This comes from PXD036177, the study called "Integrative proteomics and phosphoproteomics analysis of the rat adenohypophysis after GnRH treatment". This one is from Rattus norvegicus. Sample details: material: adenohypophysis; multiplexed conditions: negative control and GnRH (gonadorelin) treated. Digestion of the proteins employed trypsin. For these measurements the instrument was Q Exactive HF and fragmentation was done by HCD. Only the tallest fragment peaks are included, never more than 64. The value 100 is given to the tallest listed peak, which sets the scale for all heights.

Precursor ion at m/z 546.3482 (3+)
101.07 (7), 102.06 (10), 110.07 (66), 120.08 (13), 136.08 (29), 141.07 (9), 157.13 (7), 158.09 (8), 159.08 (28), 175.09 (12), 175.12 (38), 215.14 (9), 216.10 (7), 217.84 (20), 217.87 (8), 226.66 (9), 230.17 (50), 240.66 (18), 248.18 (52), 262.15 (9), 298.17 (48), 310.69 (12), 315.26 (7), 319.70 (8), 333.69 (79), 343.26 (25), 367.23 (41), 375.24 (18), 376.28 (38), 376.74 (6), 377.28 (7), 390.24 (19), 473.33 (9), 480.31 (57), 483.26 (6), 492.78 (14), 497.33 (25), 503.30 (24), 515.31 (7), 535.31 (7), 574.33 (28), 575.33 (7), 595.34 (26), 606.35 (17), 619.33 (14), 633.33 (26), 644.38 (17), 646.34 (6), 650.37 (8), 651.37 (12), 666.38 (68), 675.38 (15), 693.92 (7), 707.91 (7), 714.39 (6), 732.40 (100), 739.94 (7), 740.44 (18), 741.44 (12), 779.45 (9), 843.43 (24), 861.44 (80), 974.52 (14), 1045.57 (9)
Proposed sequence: (+229.16)-HLDARQIVVK(+229.16) - moderate, 80%
Fragment matches: 376.28 y1 +K(+229.16), 367.23 b1 +(+229.16)-H, 480.31 b2 +L, 240.66 b2(2+), 595.34 b3 +D, 298.17 b3(2+), 666.38 b4 +A, 333.69 b4(2+), 101.07 Imm-Q, 110.07 Imm-H, 230.17 intact tag